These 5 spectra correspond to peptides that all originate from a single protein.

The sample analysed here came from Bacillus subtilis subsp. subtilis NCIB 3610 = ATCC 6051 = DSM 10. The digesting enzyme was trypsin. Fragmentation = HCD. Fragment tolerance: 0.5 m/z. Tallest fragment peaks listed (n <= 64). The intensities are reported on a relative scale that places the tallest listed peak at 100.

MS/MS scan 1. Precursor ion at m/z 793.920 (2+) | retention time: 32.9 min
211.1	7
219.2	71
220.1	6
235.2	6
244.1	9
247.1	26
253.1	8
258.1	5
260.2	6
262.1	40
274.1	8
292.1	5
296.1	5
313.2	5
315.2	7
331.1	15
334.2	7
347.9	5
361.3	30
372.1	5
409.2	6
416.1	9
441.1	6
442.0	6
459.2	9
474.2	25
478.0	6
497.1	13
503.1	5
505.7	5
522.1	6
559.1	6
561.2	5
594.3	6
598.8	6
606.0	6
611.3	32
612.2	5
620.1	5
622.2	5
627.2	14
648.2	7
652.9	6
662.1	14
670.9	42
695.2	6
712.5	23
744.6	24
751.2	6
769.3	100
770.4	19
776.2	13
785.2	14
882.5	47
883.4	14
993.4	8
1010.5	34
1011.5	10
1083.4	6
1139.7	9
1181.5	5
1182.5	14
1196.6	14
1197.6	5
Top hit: VFSGGEQLGTHLVSR [very strong]
Assignments:
211.1	7	?
219.2	71	a2
220.1	6	?
235.2	6	?
244.1	9	y2-H2O
247.1	26	b2
253.1	8	?
258.1	5	?
260.2	6	?
262.1	40	y2
274.1	8	?
292.1	5	?
296.1	5	?
313.2	5	?
315.2	7	?
331.1	15	?
334.2	7	b3
347.9	5	?
361.3	30	y3
372.1	5	?
409.2	6	?
416.1	9	?
441.1	6	?
442.0	6	?
459.2	9	?
474.2	25	y4
478.0	6	?
497.1	13	?
503.1	5	?
505.7	5	?
522.1	6	?
559.1	6	b6-H2O
561.2	5	?
594.3	6	y5-NH3
598.8	6	y11^2
606.0	6	?
611.3	32	y5
612.2	5	y5 13C
620.1	5	?
622.2	5	?
627.2	14	y12^2
648.2	7	?
652.9	6	?
662.1	14	?
670.9	42	y13^2
695.2	6	y6-NH3
712.5	23	y6
744.6	24	y14^2
751.2	6	?
769.3	100	y7
770.4	19	y7 13C
776.2	13	?
785.2	14	prec-H2O^2
882.5	47	y8
883.4	14	y8 13C
993.4	8	y9-NH3
1010.5	34	y9
1011.5	10	y9 13C
1083.4	6	?
1139.7	9	y10
1181.5	5	?
1182.5	14	?
1196.6	14	y11
1197.6	5	y11 13C

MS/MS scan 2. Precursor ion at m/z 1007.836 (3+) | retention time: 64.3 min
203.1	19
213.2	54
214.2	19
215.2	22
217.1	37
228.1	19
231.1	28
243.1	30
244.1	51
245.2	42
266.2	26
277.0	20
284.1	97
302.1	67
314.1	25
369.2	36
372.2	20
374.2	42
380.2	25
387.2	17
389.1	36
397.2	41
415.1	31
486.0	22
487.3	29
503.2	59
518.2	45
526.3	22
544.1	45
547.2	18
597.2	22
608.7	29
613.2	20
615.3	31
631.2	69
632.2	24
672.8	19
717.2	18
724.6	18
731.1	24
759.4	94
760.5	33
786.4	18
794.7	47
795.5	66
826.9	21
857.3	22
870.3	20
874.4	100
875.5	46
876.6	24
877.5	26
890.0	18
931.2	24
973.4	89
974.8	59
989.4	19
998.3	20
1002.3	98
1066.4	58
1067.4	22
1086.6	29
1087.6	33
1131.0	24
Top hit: ETALEAFEHQNYPFEELVDKLELTR [very strong]
Assignments:
203.1	19	a2
213.2	54	?
214.2	19	?
215.2	22	?
217.1	37	?
228.1	19	?
231.1	28	b2
243.1	30	?
244.1	51	?
245.2	42	?
266.2	26	?
277.0	20	?
284.1	97	?
302.1	67	b3
314.1	25	?
369.2	36	?
372.2	20	y3-NH3
374.2	42	?
380.2	25	y6^2
387.2	17	?
389.1	36	y3
397.2	41	?
415.1	31	b4
486.0	22	?
487.3	29	y8^2
503.2	59	?
518.2	45	y4
526.3	22	b5-H2O
544.1	45	b5 or y9^2
547.2	18	?
597.2	22	b6-H2O
608.7	29	?
613.2	20	?
615.3	31	b6
631.2	69	y5
632.2	24	y5 13C
672.8	19	y11^2
717.2	18	b12^2
724.6	18	?
731.1	24	?
759.4	94	y6
760.5	33	y6 13C
786.4	18	?
794.7	47	y13^2
795.5	66	?
826.9	21	y20^3
857.3	22	?
870.3	20	?
874.4	100	y7
875.5	46	y7 13C
876.6	24	?
877.5	26	?
890.0	18	?
931.2	24	y23^3
973.4	89	y8
974.8	59	?
989.4	19	?
998.3	20	?
1002.3	98	?
1066.4	58	y17^2
1067.4	22	?
1086.6	29	y9
1087.6	33	?
1131.0	24	y18^2

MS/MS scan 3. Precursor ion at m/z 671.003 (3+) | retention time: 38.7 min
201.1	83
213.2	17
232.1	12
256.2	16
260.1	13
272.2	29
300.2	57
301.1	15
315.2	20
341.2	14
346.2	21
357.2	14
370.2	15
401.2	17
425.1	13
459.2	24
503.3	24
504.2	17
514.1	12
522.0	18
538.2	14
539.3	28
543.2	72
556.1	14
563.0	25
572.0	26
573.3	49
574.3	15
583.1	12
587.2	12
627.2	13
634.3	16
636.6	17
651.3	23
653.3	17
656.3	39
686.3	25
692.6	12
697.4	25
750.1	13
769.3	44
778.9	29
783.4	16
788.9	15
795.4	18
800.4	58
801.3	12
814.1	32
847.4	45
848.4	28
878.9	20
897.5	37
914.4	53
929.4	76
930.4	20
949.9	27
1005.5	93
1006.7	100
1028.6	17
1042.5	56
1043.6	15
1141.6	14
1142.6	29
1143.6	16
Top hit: LAAEAYSYHPLYEIQSR [very strong]
Assignments:
201.1	83	?
213.2	17	?
232.1	12	?
256.2	16	b3
260.1	13	?
272.2	29	?
300.2	57	?
301.1	15	?
315.2	20	?
341.2	14	?
346.2	21	?
357.2	14	a4
370.2	15	?
401.2	17	?
425.1	13	?
459.2	24	?
503.3	24	y4 or y8^2
504.2	17	?
514.1	12	?
522.0	18	?
538.2	14	?
539.3	28	?
543.2	72	y13^3 or b10-H2O^2
556.1	14	?
563.0	25	?
572.0	26	y9^2
573.3	49	?
574.3	15	?
583.1	12	?
587.2	12	?
627.2	13	?
634.3	16	?
636.6	17	?
651.3	23	?
653.3	17	y10^2
656.3	39	?
686.3	25	?
692.6	12	?
697.4	25	?
750.1	13	?
769.3	44	?
778.9	29	y12^2
783.4	16	?
788.9	15	?
795.4	18	y6
800.4	58	?
801.3	12	?
814.1	32	y13^2
847.4	45	?
848.4	28	?
878.9	20	y14^2
897.5	37	?
914.4	53	y15^2
929.4	76	?
930.4	20	?
949.9	27	y16^2
1005.5	93	y8
1006.7	100	b9
1028.6	17	?
1042.5	56	?
1043.6	15	?
1141.6	14	?
1142.6	29	y9
1143.6	16	y9 13C

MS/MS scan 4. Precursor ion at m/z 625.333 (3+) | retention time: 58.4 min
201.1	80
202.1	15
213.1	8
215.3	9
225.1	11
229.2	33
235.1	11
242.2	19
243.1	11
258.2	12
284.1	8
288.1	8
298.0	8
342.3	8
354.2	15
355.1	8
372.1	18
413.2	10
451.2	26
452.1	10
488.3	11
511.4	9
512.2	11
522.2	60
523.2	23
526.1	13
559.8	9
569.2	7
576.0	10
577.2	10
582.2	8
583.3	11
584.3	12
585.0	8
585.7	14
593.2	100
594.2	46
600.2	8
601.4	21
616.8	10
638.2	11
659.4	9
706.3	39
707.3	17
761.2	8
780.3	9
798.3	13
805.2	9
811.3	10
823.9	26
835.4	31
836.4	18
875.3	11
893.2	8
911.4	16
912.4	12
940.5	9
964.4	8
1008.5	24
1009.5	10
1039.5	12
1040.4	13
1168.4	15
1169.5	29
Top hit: DLFSHPTIQELAAYIR [very strong]
Assignments:
201.1	80	a2
202.1	15	?
213.1	8	?
215.3	9	?
225.1	11	?
229.2	33	b2
235.1	11	?
242.2	19	?
243.1	11	?
258.2	12	?
284.1	8	?
288.1	8	y2
298.0	8	?
342.3	8	?
354.2	15	?
355.1	8	?
372.1	18	?
413.2	10	?
451.2	26	y3
452.1	10	y3 13C
488.3	11	?
511.4	9	b9-H2O^2
512.2	11	?
522.2	60	y4
523.2	23	y4 13C
526.1	13	?
559.8	9	?
569.2	7	?
576.0	10	?
577.2	10	?
582.2	8	b5-H2O
583.3	11	?
584.3	12	?
585.0	8	b10^2
585.7	14	?
593.2	100	y5
594.2	46	y5 13C
600.2	8	b5
601.4	21	?
616.8	10	?
638.2	11	?
659.4	9	?
706.3	39	y6
707.3	17	y6 13C
761.2	8	?
780.3	9	b7-H2O
798.3	13	b7
805.2	9	?
811.3	10	?
823.9	26	?
835.4	31	y7
836.4	18	y7 13C
875.3	11	?
893.2	8	?
911.4	16	b8
912.4	12	b8 13C
940.5	9	?
964.4	8	?
1008.5	24	?
1009.5	10	?
1039.5	12	b9
1040.4	13	?
1168.4	15	b10
1169.5	29	?

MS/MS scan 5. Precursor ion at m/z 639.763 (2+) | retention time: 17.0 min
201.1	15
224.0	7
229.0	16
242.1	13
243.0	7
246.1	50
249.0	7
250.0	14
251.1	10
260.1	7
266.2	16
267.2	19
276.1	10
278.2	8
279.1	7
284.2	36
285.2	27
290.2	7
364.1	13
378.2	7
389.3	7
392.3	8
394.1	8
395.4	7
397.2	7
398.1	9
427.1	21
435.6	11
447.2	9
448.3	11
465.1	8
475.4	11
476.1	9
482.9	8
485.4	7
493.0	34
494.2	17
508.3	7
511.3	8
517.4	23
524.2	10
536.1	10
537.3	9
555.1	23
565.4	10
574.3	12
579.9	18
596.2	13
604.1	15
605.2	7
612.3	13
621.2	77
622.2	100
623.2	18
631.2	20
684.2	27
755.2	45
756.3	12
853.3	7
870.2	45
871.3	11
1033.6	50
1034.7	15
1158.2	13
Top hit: MNYDAEQHDR [very strong]
Assignments:
201.1	15	?
224.0	7	?
229.0	16	b2-NH3
242.1	13	?
243.0	7	?
246.1	50	b2
249.0	7	?
250.0	14	?
251.1	10	?
260.1	7	?
266.2	16	?
267.2	19	?
276.1	10	?
278.2	8	?
279.1	7	?
284.2	36	?
285.2	27	?
290.2	7	y2
364.1	13	?
378.2	7	y6^2
389.3	7	?
392.3	8	b3-NH3
394.1	8	?
395.4	7	?
397.2	7	?
398.1	9	?
427.1	21	y3
435.6	11	y7^2
447.2	9	?
448.3	11	?
465.1	8	?
475.4	11	?
476.1	9	?
482.9	8	?
485.4	7	?
493.0	34	?
494.2	17	?
508.3	7	y8-H2O^2
511.3	8	?
517.4	23	y8^2
524.2	10	b4
536.1	10	?
537.3	9	?
555.1	23	y4
565.4	10	?
574.3	12	y9^2
579.9	18	?
596.2	13	?
604.1	15	?
605.2	7	?
612.3	13	?
621.2	77	?
622.2	100	?
623.2	18	?
631.2	20	?
684.2	27	y5
755.2	45	y6
756.3	12	y6 13C
853.3	7	y7-NH3
870.2	45	y7
871.3	11	y7 13C
1033.6	50	y8
1034.7	15	y8 13C
1158.2	13	?

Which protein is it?
Plipastatin synthase subunit D (ppsD, P94459).